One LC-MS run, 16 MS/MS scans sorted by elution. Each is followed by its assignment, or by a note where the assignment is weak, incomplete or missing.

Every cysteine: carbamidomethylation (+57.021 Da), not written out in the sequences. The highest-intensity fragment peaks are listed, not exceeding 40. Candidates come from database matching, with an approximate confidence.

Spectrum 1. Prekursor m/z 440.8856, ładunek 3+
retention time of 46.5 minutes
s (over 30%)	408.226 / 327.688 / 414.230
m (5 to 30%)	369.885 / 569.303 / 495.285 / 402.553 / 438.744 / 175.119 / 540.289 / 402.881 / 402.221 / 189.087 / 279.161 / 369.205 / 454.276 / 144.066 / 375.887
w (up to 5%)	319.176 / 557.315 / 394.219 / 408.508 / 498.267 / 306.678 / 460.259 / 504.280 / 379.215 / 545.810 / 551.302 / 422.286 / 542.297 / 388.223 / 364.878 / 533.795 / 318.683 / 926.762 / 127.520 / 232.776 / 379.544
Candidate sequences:
* DTLRT[+79.9663]PPRER, 0.95
Modified residues: phosphorylation on T5
Formula: C51H90N19O20P
Calculated monoisotopic mass: 1319.6347 Da
Share of listed intensity explained: 58%
Organism: Homo sapiens
Matched peaks: 408.23 (prec-H3PO4+++) | 327.69 (y5++) | 569.30 (b5-H3PO4) | 175.12 (y1) | 540.29 (y4-NH3) | 189.09 (a2) | 279.16 (y4++) | 369.21 (y6-H3PO4++) | 319.18 (y5-NH3++) | 557.32 (y4) | 460.26 (y3) | 318.68 (y5-H2O++)

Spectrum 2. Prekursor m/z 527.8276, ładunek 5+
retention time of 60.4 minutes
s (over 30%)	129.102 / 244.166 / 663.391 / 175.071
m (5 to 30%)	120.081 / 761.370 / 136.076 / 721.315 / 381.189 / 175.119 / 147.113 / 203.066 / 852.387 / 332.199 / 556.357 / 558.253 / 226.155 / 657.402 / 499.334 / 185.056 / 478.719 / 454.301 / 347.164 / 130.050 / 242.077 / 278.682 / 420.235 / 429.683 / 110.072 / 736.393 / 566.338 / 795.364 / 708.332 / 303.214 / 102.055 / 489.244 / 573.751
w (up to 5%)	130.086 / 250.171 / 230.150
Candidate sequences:
* TKFAS[+79.9663]DDEHDEHDENGATGPVKR, 0.80
* TKFASDDEHDEHDENGAT[+79.9663]GPVKR, 0.05
* none of these, 0.15
The peaks do not settle the modification site.
Organism: Homo sapiens
Matched peaks, assuming the first: 120.08 (immonium F) | 175.12 (y1) | 556.36 (y5) | 657.40 (y6) | 499.33 (y4) | 278.68 (y5++) | 110.07 (immonium H) | 303.21 (y2) | 102.06 (immonium E) | 250.17 (y4++) | 230.15 (b2)

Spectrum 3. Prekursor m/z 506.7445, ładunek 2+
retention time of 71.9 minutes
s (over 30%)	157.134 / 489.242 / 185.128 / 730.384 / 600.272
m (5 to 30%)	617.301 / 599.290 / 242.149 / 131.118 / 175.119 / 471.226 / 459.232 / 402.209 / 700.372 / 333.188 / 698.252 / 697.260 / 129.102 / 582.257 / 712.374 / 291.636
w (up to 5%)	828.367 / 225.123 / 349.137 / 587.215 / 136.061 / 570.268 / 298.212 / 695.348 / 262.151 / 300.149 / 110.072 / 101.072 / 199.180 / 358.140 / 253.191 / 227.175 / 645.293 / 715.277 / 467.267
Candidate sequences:
* ALLQSS[+79.9663]ASR, 0.90
* ALLQS[+79.9663]SASR, 0.10
The peaks do not settle the modification site.
Modified residues: phosphorylation on S6
Formula: C38H70N13O17P
Calculated monoisotopic mass: 1011.4750 Da
Share of listed intensity explained: 73%
Organism: Homo sapiens
Matched peaks, assuming the first: 157.13 (a2) | 489.24 (y5-H3PO4) | 185.13 (b2) | 730.38 (y7-H3PO4) | 617.30 (y6-H3PO4) | 242.15 (int. LQ) | 175.12 (y1) | 471.23 (y8++) | 402.21 (y4-H3PO4) | 333.19 (y3) | 698.25 (y6-NH3) | 697.26 (y6-H2O) | 828.37 (y7) | 349.14 (y6-H2O++) | 587.22 (y5) | 298.21 (b3) | 262.15 (y2) | 101.07 (immonium Q) | 199.18 (int. LL-CO) | 358.14 (y6++) | 227.18 (int. LL) | 715.28 (y6)

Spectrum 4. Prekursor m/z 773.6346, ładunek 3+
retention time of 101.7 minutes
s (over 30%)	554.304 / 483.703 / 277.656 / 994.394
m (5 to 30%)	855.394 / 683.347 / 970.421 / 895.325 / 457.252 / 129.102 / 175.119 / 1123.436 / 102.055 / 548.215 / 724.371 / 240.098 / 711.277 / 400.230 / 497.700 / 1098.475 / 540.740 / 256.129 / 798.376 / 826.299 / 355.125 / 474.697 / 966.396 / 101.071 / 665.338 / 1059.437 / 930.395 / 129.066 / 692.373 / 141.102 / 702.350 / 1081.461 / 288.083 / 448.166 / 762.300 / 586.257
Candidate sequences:
* M[+15.9949]REDYDS[+79.9663]VEQDGDEPGPQR, 0.99
Modified residues: oxidation on M1 and phosphorylation on S7
Formula: C89H136N27O42PS
Calculated monoisotopic mass: 2317.8795 Da
Share of listed intensity explained: 71%
Organism: Homo sapiens
Matched peaks: 554.30 (y5) | 277.66 (y5++) | 994.39 (b8-H3PO4) | 855.39 (y8) | 683.35 (y6) | 970.42 (y9) | 895.33 (b7-H3PO4) | 457.25 (y4) | 175.12 (y1) | 1123.44 (b9-H3PO4) | 102.06 (immonium E) | 548.22 (b4) | 711.28 (b5) | 400.23 (y3) | 497.70 (b8-H3PO4++) | 1098.48 (y10) | 540.74 (y10-H2O++) | 798.38 (y7) | 826.30 (b6) | 101.07 (immonium Q) | 665.34 (y6-H2O) | 1081.46 (y10-NH3) | 288.08 (int. DGD) | 448.17 (b7-H3PO4++) | 762.30 (b6-CH4SO)

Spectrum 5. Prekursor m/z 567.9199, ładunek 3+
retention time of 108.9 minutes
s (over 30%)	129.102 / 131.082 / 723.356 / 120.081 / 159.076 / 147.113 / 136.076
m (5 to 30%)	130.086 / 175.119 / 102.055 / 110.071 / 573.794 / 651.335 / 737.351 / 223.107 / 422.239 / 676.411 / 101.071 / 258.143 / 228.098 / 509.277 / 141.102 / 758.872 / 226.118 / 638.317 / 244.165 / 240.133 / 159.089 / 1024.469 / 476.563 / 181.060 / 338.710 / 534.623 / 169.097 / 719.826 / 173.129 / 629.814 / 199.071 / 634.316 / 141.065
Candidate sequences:
* SAS[+79.9663]TEELRNPDFQK, 0.75
* SAST[+79.9663]EELRNPDFQK, 0.20
The peaks do not settle the modification site.
Organism: Homo sapiens
Matched peaks, assuming the first: 129.10 (y1-H2O) | 131.08 (a2) | 723.36 (y12-H3PO4++) | 120.08 (immonium F) | 159.08 (b2) | 147.11 (y1) | 130.09 (y1-NH3) | 102.06 (immonium E) | 573.79 (y9++) | 422.24 (y3) | 101.07 (immonium Q) | 258.14 (y2-NH3) | 228.10 (b3-H3PO4) | 509.28 (y8++) | 758.87 (y13-H3PO4++) | 638.32 (y10++) | 634.32 (y5) | 141.07 (b2-H2O)

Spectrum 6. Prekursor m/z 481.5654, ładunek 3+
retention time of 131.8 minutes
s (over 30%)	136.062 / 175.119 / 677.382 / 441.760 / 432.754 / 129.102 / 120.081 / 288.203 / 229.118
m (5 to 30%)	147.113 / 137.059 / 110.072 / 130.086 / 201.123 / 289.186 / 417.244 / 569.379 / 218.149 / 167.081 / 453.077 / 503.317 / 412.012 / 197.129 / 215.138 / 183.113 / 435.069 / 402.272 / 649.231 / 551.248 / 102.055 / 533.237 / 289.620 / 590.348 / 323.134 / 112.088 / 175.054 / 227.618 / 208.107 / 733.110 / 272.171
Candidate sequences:
* LDSS[+79.9663]PSVSSTLAAK, 0.70
* LDS[+79.9663]SPSVSSTLAAK, 0.15
* LDSSPS[+79.9663]VSSTLAAK, 0.15
The peaks do not settle the modification site.
Organism: Homo sapiens
Matched peaks, assuming the first: 677.38 (y7) | 129.10 (y1-H2O) | 229.12 (b2) | 147.11 (y1) | 130.09 (y1-NH3) | 201.12 (a2) | 289.19 (y3) | 218.15 (y2) | 503.32 (y5) | 402.27 (y4) | 590.35 (y6)

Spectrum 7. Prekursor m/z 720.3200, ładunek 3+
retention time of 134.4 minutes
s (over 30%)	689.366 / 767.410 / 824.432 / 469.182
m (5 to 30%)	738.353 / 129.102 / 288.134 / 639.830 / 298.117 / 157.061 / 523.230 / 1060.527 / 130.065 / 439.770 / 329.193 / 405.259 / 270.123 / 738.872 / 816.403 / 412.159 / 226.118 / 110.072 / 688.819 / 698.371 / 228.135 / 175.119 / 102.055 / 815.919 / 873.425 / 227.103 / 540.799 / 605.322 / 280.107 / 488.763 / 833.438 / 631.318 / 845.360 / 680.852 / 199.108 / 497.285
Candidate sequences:
* EWNGVVS[+79.9663]ESDS[+79.9663]PVKRPGR, 0.90
Modified residues: phosphorylation on S7 and phosphorylation on S11
Formula: C85H137N27O35P2
Calculated monoisotopic mass: 2157.9246 Da
Share of listed intensity explained: 38%
Organism: Homo sapiens
Matched peaks: 469.18 (b4-H2O) | 738.35 (y13-H3PO4++) | 288.13 (a2) | 298.12 (b2-H2O) | 439.77 (y8-H3PO4++) | 329.19 (y3) | 405.26 (y7++) | 816.40 (y15-H3PO4++) | 412.16 (b3-H2O) | 688.82 (y12-H3PO4++) | 175.12 (y1) | 102.06 (a1) | 873.43 (y16-H3PO4++) | 540.80 (y10-H3PO4++) | 605.32 (y11-H3PO4++) | 488.76 (y8++) | 497.29 (y9-H3PO4++)

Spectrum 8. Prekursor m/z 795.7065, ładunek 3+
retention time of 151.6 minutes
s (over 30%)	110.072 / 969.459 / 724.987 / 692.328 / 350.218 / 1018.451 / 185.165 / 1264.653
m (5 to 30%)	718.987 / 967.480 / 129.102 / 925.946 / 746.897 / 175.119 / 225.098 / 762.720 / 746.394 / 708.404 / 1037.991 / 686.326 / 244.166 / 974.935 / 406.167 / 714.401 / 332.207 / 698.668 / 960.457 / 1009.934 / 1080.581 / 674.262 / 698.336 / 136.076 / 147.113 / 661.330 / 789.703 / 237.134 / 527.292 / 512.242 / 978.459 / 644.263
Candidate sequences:
* LVHSGSGCRS[+79.9663]PSLGSDLTFATR, 0.80
* LVHSGS[+79.9663]GCRSPSLGSDLTFATR, 0.10
The peaks do not settle the modification site.
Organism: Homo sapiens
Matched peaks, assuming the first: 110.07 (immonium H) | 969.46 (y19-H3PO4++) | 724.99 (y20+++) | 350.22 (b3) | 1018.45 (y19++) | 185.17 (a2) | 1264.65 (y12) | 967.48 (y9) | 925.95 (y18-H3PO4++) | 175.12 (y1) | 225.10 (int. HS) | 708.40 (y6) | 1037.99 (y20-H3PO4++) | 974.94 (y18++) | 332.21 (b3-H2O) | 1009.93 (y19-NH3++) | 1080.58 (y10) | 789.70 (prec-H2O+++) | 237.13 (int. VH) | 512.24 (b10-H3PO4++) | 644.26 (b12-H2O++)

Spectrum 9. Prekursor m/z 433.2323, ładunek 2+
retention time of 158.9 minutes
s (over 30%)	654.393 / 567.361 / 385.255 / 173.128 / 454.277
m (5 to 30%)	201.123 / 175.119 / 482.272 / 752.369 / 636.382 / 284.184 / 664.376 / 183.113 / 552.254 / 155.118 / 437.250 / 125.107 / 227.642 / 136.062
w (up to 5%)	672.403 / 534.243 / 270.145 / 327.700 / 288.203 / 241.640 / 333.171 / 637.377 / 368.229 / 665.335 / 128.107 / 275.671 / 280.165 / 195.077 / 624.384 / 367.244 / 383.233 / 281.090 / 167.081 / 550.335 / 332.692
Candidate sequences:
* LSLS[+79.9663]PLR, 0.99
Modified residues: phosphorylation on S4
Formula: C35H65N10O13P
Calculated monoisotopic mass: 864.4470 Da
Share of listed intensity explained: 81%
Organism: Homo sapiens
Matched peaks: 654.39 (y6-H3PO4) | 567.36 (y5-H3PO4) | 385.26 (y3) | 173.13 (a2) | 454.28 (y4-H3PO4) | 201.12 (b2) | 175.12 (y1) | 752.37 (y6) | 284.18 (y5-H3PO4++) | 183.11 (b2-H2O) | 552.25 (y4) | 227.64 (y4-H3PO4++) | 534.24 (y4-H2O) | 327.70 (y6-H3PO4++) | 288.20 (y2) | 333.17 (y5++) | 368.23 (y3-NH3) | 665.34 (y5) | 367.24 (y3-H2O) | 281.09 (int. LS[+79.9663])

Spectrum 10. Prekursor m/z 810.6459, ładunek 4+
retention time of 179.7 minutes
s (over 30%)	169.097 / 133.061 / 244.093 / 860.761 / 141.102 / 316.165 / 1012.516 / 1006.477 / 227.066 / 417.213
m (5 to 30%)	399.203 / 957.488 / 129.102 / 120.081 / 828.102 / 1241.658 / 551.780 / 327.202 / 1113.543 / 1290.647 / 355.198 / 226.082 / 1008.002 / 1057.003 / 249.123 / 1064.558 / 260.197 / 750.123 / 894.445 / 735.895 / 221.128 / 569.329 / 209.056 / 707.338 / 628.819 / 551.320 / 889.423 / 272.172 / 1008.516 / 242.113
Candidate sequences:
* DQPAFTPSGILTPHALGSRNS[+79.9663]PGSQVASNPR, 0.70
* DQPAFTPSGILTPHALGS[+79.9663]RNSPGSQVASNPR, 0.15
The peaks do not settle the modification site.
Organism: Homo sapiens
Matched peaks, assuming the first: 169.10 (int. PA) | 244.09 (b2) | 860.76 (y25+++) | 141.10 (int. PA-CO) | 316.17 (int. PAF) | 1012.52 (y10) | 1006.48 (y19++) | 227.07 (b2-NH3) | 417.21 (int. PAFT) | 957.49 (y19-H3PO4++) | 120.08 (immonium F) | 1241.66 (y25-H3PO4++) | 1113.54 (y21++) | 1290.65 (y25++) | 355.20 (int. PSGI) | 226.08 (b2-H2O) | 1057.00 (y20++) | 249.12 (int. FT) | 1064.56 (y21-H3PO4++) | 894.45 (y26+++) | 221.13 (int. FT-CO) | 569.33 (int. PSGILT) | 889.42 (y17++) | 272.17 (y2) | 242.11 (int. PSG)

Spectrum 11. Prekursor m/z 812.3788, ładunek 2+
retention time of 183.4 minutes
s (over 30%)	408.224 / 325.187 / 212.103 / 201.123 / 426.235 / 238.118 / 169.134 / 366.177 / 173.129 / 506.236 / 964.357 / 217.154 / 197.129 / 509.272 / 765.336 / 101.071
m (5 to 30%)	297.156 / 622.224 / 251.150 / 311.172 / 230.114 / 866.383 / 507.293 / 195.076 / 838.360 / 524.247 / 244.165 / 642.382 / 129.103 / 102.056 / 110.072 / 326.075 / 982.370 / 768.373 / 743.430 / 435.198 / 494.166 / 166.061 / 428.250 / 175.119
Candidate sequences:
* ASS[+79.9663]PAQCVTPVQTVV, 0.75
* AS[+79.9663]SPAQCVTPVQTVV, 0.15
The peaks do not settle the modification site.
Organism: Homo sapiens
Matched peaks, assuming the first: 964.36 (b9-H2O) | 217.15 (y2) | 101.07 (immonium Q) | 622.22 (b6) | 524.25 (b6-H3PO4) | 642.38 (y6) | 326.08 (b3) | 982.37 (b9) | 743.43 (y7) | 494.17 (b5) | 428.25 (y4-H2O)

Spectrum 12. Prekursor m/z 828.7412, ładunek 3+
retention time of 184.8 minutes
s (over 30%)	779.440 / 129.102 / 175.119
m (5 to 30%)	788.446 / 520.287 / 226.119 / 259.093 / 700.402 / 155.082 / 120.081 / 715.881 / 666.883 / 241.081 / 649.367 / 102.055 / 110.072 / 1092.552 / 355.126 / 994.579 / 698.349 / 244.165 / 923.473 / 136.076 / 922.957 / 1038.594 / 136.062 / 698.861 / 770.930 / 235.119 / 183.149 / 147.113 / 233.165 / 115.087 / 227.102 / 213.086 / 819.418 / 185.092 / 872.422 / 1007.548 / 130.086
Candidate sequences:
* EENPGLTSPEPQLPKS[+79.9663]PTDLVR, 0.90
Modified residues: phosphorylation on S16
Formula: C104H171N28O40P
Calculated monoisotopic mass: 2483.1945 Da
Share of listed intensity explained: 30%
Organism: Homo sapiens
Matched peaks: 175.12 (y1) | 259.09 (b2) | 700.40 (y6) | 715.88 (y12++) | 666.88 (y12-H3PO4++) | 241.08 (b2-H2O) | 102.06 (a1) | 1092.55 (y9) | 355.13 (b3-H2O) | 994.58 (y9-H3PO4) | 922.96 (y16++) | 872.42 (y15++) | 1007.55 (y19-H3PO4++)

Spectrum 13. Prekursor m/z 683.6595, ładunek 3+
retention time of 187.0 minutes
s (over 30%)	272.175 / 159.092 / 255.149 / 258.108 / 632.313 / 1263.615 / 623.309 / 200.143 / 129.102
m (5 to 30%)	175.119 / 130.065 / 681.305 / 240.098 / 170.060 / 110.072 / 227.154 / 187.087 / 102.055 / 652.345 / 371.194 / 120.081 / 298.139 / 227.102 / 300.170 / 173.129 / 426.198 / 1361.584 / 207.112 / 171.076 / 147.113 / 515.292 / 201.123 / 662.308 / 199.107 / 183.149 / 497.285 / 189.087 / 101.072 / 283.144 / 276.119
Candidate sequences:
* WLSTSIPEAQWHS[+79.9663]SLAR, 0.50
* WLSTSIPEAQWHSS[+79.9663]LAR, 0.40
The peaks do not settle the modification site.
Organism: Homo sapiens
Matched peaks, assuming the first: 272.18 (a2) | 159.09 (immonium W) | 258.11 (int. STS-H2O) | 632.31 (y11-H3PO4++) | 1263.62 (y11-H3PO4) | 175.12 (y1) | 681.31 (y11++) | 110.07 (immonium H) | 102.06 (immonium E) | 652.35 (y6-H3PO4) | 298.14 (y5-H2O++) | 227.10 (int. PE) | 300.17 (b2) | 173.13 (int. LS-CO) | 426.20 (int. PEAQ) | 1361.58 (y11) | 171.08 (int. ST-H2O) | 515.29 (y5-H3PO4) | 201.12 (int. LS) | 199.11 (int. PE-CO) | 189.09 (int. ST) | 101.07 (immonium Q) | 276.12 (int. STS)

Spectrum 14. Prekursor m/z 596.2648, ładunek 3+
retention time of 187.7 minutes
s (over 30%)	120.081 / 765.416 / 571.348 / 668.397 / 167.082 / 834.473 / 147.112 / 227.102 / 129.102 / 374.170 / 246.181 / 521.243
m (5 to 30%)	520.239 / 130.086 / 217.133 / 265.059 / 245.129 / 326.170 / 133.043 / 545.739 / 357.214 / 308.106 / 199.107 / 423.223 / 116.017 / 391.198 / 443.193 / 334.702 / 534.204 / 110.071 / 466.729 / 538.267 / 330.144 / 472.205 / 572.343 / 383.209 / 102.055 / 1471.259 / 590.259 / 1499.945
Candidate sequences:
* FPEFCSSPS[+79.9663]PPVEVK, 0.95
Modified residues: phosphorylation on S9
Formula: C78H116N17O27PS
Calculated monoisotopic mass: 1785.7685 Da
Share of listed intensity explained: 72%
Organism: Homo sapiens
Matched peaks: 120.08 (immonium F) | 571.35 (y5) | 668.40 (y6) | 834.47 (y8-H3PO4) | 147.11 (y1) | 227.10 (int. PE) | 129.10 (y1-H2O) | 374.17 (b3) | 246.18 (y2) | 521.24 (b4) | 130.09 (y1-NH3) | 217.13 (a2) | 265.06 (int. PS[+79.9663]) | 245.13 (b2) | 326.17 (int. PVE) | 133.04 (immonium C(cam)) | 357.21 (y3-H2O) | 308.11 (int. FC) | 199.11 (int. PE-CO) | 423.22 (int. PPVE) | 334.70 (y6++) | 534.20 (int. PEFC) | 466.73 (y8++) | 102.06 (immonium E) | 590.26 (prec-H2O+++)

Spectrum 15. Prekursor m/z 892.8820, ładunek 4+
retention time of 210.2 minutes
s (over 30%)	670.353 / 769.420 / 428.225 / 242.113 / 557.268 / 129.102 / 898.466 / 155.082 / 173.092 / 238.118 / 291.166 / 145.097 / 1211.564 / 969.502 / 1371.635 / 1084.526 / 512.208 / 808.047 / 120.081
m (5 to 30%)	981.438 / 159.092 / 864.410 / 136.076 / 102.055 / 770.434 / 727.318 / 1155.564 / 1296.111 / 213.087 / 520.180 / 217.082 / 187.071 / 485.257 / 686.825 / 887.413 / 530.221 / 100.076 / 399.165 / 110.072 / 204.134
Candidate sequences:
* ATSSS[+79.9663]NPSS[+79.9663]PAPDWYKDFVTDADAEVLEHSGK, 0.25
* ATSSSNPS[+79.9663]S[+79.9663]PAPDWYKDFVTDADAEVLEHSGK, 0.20
* ATS[+79.9663]SSNPSS[+79.9663]PAPDWYKDFVTDADAEVLEHSGK, 0.15
* ATSS[+79.9663]SNPSS[+79.9663]PAPDWYKDFVTDADAEVLEHSGK, 0.05
* none of these, 0.35
The peaks do not settle the modification site.
Matched peaks, assuming the first: 670.35 (y6) | 769.42 (y7) | 428.23 (y4) | 242.11 (b3-H2O) | 557.27 (y5) | 129.10 (y1-H2O) | 898.47 (y8) | 155.08 (b2-H2O) | 173.09 (b2) | 291.17 (y3) | 145.10 (a2) | 1211.56 (y21++) | 969.50 (y9) | 1371.64 (y13) | 1084.53 (y10) | 808.05 (y21+++) | 120.08 (immonium F) | 159.09 (immonium W) | 136.08 (immonium Y) | 102.06 (immonium E) | 1155.56 (y11) | 213.09 (int. PD) | 520.18 (int. PSS[+79.9663]PA) | 217.08 (int. TD) | 187.07 (int. DA) | 485.26 (y9++) | 530.22 (b6-H3PO4) | 399.17 (int. PDW) | 110.07 (immonium H) | 204.13 (y2)

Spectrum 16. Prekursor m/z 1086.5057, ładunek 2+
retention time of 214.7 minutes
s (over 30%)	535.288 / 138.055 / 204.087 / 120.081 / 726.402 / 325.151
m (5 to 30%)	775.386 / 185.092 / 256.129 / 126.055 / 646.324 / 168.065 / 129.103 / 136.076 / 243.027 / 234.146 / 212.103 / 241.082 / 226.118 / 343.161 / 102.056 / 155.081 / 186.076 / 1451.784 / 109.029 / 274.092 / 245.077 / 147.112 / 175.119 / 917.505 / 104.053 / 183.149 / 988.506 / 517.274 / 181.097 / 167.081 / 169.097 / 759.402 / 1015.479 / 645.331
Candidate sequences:
* [+42.0106]-AAASVT[+79.9663]PPGS[+79.9663]LELLQPGFSK, 0.90
Modified residues: acetylation on the N-terminus, phosphorylation on T6 and phosphorylation on S10
Formula: C91H148N22O35P2
Calculated monoisotopic mass: 2170.9953 Da
Share of listed intensity explained: 58%
Organism: Homo sapiens
Matched peaks: 535.29 (y5) | 120.08 (immonium F) | 726.40 (y14-H3PO4++) | 325.15 (b4-H2O) | 775.39 (y14++) | 185.09 (b2) | 256.13 (b3) | 646.32 (y6-NH3) | 129.10 (y1-H2O) | 234.15 (y2) | 226.12 (int. QP) | 343.16 (b4) | 102.06 (immonium E) | 155.08 (int. PG) | 1451.78 (y14-H3PO4) | 147.11 (y1) | 517.27 (y5-H2O) | 167.08 (b2-H2O) | 759.40 (y7-NH3) | 645.33 (y6-H2O)

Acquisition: Taxon: Homo sapiens. The sample: health: multiple myeloma; strain: AMO-1; extract: phosphopeptide enrichment (Fe3+-IMAC). Protease used: trypsin. The instrument in this experiment was Q Exactive Plus; ions were fragmented by HCD.